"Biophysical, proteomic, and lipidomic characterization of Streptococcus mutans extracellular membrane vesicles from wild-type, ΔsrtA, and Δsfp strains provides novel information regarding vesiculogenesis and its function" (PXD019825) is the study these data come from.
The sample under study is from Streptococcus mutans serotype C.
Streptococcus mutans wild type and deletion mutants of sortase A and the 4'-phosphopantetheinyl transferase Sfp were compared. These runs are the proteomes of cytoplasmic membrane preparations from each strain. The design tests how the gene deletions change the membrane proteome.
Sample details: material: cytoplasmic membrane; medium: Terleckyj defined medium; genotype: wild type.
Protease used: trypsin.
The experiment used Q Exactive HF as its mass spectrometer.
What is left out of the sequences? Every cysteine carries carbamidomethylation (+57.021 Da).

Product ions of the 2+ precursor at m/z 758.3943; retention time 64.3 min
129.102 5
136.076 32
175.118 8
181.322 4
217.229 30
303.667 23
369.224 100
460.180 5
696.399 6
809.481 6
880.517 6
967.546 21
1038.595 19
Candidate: EGYQASALIVDPPR - confident
Modifications: none
Molecular formula: C67H106N18O22
Calculated mass: 1514.7729 Da
Share of listed intensity explained: 76%
Source protein: 23S rRNA (Uracil(1939)-C(5))-methyltransferase RlmD (rlmD, A0AAX1K2N5)
Protein's organism: Streptococcus mutans
Neutral mass: 1514.774 Da
Peak assignments: imm Y = 136.076; y1 = 175.118; y3 = 369.224; b4-H2O = 460.180; y6 = 696.399; y7 = 809.481; y8 = 880.517; y9 = 967.546; y10 = 1038.595